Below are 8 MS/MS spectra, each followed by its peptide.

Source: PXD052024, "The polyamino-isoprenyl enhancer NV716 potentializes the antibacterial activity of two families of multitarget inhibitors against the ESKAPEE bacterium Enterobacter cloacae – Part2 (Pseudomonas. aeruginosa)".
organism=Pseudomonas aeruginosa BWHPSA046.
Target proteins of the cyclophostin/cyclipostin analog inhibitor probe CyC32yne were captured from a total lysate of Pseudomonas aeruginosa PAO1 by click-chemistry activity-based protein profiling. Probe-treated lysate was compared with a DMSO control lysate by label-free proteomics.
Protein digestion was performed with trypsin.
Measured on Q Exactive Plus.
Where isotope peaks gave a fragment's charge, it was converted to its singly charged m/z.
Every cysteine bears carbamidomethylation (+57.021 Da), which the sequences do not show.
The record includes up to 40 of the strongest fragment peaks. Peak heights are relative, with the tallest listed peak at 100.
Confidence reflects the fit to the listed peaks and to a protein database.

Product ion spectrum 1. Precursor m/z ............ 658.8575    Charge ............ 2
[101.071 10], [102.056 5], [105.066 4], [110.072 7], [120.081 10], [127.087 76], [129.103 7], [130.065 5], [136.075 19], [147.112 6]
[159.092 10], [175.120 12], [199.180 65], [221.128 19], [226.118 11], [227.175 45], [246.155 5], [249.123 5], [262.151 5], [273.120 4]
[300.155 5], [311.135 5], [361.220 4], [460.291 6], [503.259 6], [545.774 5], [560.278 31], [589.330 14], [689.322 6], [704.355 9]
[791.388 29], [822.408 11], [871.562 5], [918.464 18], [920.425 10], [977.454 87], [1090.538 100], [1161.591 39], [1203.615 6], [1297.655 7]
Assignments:
| m/z | ion |
|---|---|
| 175.12 | y1 |
| 262.15 | y2 |
| 361.22 | y3 |
| 460.29 | y4 |
| 589.33 | y5 |
| 704.36 | y6 |
| 791.39 | y7 |
| 920.43 | y8 |
| 977.45 | y9 |
| 1090.54 | y10 |
| 545.77 | y10 2+ |
| 1203.62 | y11 |
| 227.18 | b2 |
| 199.18 | a2 |
| 300.16 | int LGE |
| 102.06 | immonium E |
Proposed peptide: LILGESDEVVSR, 99%
Modifications: none | Formula: C56H97N15O21 | Calculated mass: 1315.6983 Da | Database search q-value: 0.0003 | Precursor neutral mass: 1315.700 Da

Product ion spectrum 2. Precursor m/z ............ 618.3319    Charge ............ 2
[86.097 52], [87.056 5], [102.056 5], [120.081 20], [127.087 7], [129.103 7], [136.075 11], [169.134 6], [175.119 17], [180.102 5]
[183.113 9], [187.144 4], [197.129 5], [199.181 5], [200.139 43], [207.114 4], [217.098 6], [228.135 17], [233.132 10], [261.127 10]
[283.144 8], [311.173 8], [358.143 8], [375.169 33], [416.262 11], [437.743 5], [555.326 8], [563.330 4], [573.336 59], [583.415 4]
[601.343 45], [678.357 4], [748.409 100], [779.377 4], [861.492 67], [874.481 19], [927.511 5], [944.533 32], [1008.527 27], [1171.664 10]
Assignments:
| m/z | ion |
|---|---|
| 175.12 | y1 |
| 416.26 | y4 |
| 601.34 | y6 |
| 748.41 | y7 |
| 861.49 | y8 |
| 1008.53 | y9 |
| 228.14 | b2 |
| 375.17 | b3 |
| 944.53 | y9-CH4SO |
| 311.17 | b3-CH4SO |
| 358.14 | b3-NH3 |
| 87.06 | a1 |
| 200.14 | a2 |
| 233.13 | int LM[Oxidation]-CO |
| 261.13 | int LM[Oxidation] |
| 86.10 | immonium L/I |
| 120.08 | immonium F |
Proposed peptide: NLM[Oxidation]IFGQGAIR, 99%
Modifications: oxidation on M3 | Formula: C54H90N16O15S | Calculated mass: 1234.6492 Da | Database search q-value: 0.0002 | Precursor neutral mass: 1234.649 Da

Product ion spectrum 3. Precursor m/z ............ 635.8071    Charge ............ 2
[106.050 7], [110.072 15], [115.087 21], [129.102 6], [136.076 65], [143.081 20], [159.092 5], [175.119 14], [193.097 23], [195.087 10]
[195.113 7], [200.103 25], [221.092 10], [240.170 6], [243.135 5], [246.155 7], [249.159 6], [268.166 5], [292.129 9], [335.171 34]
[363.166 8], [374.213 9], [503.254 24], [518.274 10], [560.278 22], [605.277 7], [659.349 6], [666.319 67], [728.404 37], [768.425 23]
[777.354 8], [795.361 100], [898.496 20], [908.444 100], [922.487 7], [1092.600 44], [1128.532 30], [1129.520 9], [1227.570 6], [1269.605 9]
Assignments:
| m/z | ion |
|---|---|
| 175.12 | y1 |
| 246.16 | y2 |
| 374.21 | y3 |
| 503.25 | y4 |
| 666.32 | y5 |
| 795.36 | y6 |
| 908.44 | y7 |
| 1128.53 | y9 |
| 143.08 | b2 |
| 200.10 | b3 |
| 363.17 | b4 |
| 777.35 | y6-H2O |
| 115.09 | a2 |
| 335.17 | a4 |
| 193.10 | int GY-CO |
| 221.09 | int GY |
| 243.14 | int LE |
| 292.13 | int AGY |
| 136.08 | immonium Y |
Proposed peptide: AAGYLEYEQAR, 99%
Modifications: none | Formula: C56H83N15O19 | Calculated mass: 1269.5990 Da | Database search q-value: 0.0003 | Precursor neutral mass: 1269.600 Da

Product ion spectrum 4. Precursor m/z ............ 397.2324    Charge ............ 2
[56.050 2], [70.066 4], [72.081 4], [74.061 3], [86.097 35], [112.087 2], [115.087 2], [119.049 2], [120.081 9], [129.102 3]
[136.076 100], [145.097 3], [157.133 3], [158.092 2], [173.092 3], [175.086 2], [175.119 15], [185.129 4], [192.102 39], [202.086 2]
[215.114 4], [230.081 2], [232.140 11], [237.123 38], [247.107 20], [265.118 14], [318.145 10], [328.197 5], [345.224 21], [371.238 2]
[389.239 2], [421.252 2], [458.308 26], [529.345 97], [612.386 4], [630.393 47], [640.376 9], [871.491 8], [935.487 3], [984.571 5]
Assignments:
| m/z | ion |
|---|---|
| 175.12 | y1 |
| 232.14 | y2 |
| 345.22 | y3 |
| 458.31 | y4 |
| 529.35 | y5 |
| 630.39 | y6 |
| 265.12 | b2 |
| 158.09 | y1-NH3 |
| 215.11 | y2-NH3 |
| 328.20 | y3-NH3 |
| 612.39 | y6-H2O |
| 247.11 | b2-H2O |
| 318.15 | b3-H2O |
| 237.12 | a2 |
| 145.10 | int TA-CO |
| 157.13 | int AL-CO |
| 173.09 | int TA |
| 185.13 | int AL |
| 74.06 | immonium T |
| 86.10 | immonium L/I |
| 112.09 | immonium R-NH3 |
| 136.08 | immonium Y |
Proposed peptide: YTALIGR, 99%
Modifications: none | Formula: C36H60N10O10 | Calculated mass: 792.4494 Da | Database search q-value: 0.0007 | Precursor neutral mass: 792.450 Da

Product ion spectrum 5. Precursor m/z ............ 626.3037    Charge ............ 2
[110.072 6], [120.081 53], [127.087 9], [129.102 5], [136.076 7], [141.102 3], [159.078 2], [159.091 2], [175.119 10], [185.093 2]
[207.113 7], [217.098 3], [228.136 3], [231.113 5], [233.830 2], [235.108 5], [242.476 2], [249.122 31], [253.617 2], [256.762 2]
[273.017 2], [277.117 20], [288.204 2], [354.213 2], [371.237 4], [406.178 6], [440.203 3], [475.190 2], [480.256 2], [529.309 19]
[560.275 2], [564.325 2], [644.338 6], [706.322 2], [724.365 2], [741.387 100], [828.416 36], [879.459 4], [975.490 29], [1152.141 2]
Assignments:
| m/z | ion |
|---|---|
| 175.12 | y1 |
| 371.24 | y3 |
| 529.31 | y5 |
| 644.34 | y6 |
| 741.39 | y7 |
| 828.42 | y8 |
| 975.49 | y9 |
| 277.12 | b2 |
| 354.21 | y3-NH3 |
| 724.37 | y7-NH3 |
| 406.18 | b3-H2O |
| 249.12 | a2 |
| 159.08 | int SA |
| 185.09 | int SP |
| 207.11 | int FS-CO |
| 217.10 | int FS-H2O |
| 235.11 | int FS |
| 120.08 | immonium F |
Proposed peptide: EFFSPDSAPVR, 99%
Modifications: none | Formula: C57H82N14O18 | Calculated mass: 1250.5932 Da | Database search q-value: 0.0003 | Precursor neutral mass: 1250.593 Da

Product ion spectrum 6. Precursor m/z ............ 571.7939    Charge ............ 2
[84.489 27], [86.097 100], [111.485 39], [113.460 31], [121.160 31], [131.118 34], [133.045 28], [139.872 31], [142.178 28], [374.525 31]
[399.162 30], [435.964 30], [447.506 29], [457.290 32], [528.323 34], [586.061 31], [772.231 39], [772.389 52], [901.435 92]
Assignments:
| m/z | ion |
|---|---|
| 457.29 | y4 |
| 528.32 | y5 |
| 772.39 | y7 |
| 901.44 | y8 |
| 86.10 | immonium L/I |
Proposed peptide: IQEEDAPGRK, 90%
Modifications: none | Formula: C47H79N15O18 | Calculated mass: 1141.5728 Da | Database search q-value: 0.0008 | Precursor neutral mass: 1141.573 Da

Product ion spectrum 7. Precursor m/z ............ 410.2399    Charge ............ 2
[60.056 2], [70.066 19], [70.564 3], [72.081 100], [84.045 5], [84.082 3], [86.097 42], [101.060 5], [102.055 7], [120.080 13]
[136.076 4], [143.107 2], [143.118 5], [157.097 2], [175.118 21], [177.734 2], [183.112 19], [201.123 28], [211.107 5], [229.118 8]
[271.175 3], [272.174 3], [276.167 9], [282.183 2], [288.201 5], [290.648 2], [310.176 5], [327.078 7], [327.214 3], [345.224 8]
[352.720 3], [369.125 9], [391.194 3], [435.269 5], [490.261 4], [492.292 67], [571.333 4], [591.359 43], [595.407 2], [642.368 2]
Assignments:
| m/z | ion |
|---|---|
| 175.12 | y1 |
| 288.20 | y2 |
| 435.27 | y3 |
| 492.29 | y4 |
| 591.36 | y5 |
| 229.12 | b2 |
| 271.18 | y2-NH3 |
| 211.11 | b2-H2O |
| 310.18 | b3-H2O |
| 102.06 | a1 |
| 201.12 | a2 |
| 157.10 | int VG |
| 72.08 | immonium V |
| 84.05 | immonium E-H2O |
| 86.10 | immonium L/I |
| 120.08 | immonium F |
Proposed peptide: EVVGFLR, 95%
Modifications: none | Formula: C38H62N10O10 | Calculated mass: 818.4650 Da | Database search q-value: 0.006 | Precursor neutral mass: 818.465 Da

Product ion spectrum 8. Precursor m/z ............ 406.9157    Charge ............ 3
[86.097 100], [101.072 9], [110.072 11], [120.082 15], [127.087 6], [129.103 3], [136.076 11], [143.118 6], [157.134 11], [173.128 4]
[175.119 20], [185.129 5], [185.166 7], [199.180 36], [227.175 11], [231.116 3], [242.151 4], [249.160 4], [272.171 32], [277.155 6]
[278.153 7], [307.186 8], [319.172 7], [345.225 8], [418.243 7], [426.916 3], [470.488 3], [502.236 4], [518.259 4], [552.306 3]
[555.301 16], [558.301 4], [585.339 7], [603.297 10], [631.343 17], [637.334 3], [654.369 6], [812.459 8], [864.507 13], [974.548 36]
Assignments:
| m/z | ion |
|---|---|
| 175.12 | y1 |
| 319.17 | y3 |
| 418.24 | y4 |
| 555.30 | y5 |
| 278.15 | y5 2+ |
| 654.37 | y6 |
| 864.51 | y8 |
| 227.18 | b2 |
| 974.55 | y9-H2O |
| 199.18 | a2 |
| 242.15 | int LQ |
| 86.10 | immonium L/I |
| 101.07 | immonium Q |
| 110.07 | immonium H |
Proposed peptide: LLQPLVHVSGR, 99%
Modifications: none | Formula: C55H95N17O14 | Calculated mass: 1217.7244 Da | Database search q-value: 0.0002 | Precursor neutral mass: 1217.725 Da